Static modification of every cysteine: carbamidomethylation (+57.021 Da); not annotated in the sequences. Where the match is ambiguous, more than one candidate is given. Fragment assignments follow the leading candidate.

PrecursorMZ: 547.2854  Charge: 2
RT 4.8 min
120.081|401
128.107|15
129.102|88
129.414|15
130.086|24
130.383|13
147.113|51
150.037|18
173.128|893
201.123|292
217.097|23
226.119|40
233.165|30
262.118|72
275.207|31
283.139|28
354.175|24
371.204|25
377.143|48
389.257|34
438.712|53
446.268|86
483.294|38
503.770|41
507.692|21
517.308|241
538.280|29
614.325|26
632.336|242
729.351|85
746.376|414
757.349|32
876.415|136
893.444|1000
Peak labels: 147.113 -> y1 +K, 275.207 -> y2 +K, 446.268 -> y4 +GN, 517.308 -> y5 +A, 632.336 -> y6 +D, 746.376 -> y7 +N, 893.444 -> y8 +F, 503.770 -> y9++ +L, 201.123 -> b2 +SL, 129.102 -> y1-H2O, 130.086 -> y1-NH3, 614.325 -> y6-H2O, 729.351 -> y7-NH3, 876.415 -> y8-NH3, 438.712 -> y8-NH3++, 173.128 -> a2, 538.280 -> p-H2O++, 262.118 -> int FN, 371.204 -> int AGNK, 377.143 -> int FND, 120.081 -> immonium F
Peptide: SLFNDAGNKK (near certain)
Matched intensity: 93%
Bond coverage: 8 of 9
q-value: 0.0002
Residues the ladder does not order: G7-N8

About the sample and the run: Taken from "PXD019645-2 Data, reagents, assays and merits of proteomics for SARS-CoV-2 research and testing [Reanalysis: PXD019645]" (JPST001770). Proteins were cut into peptides with trypsin. What were the spectra measured on? Orbitrap Fusion Lumos.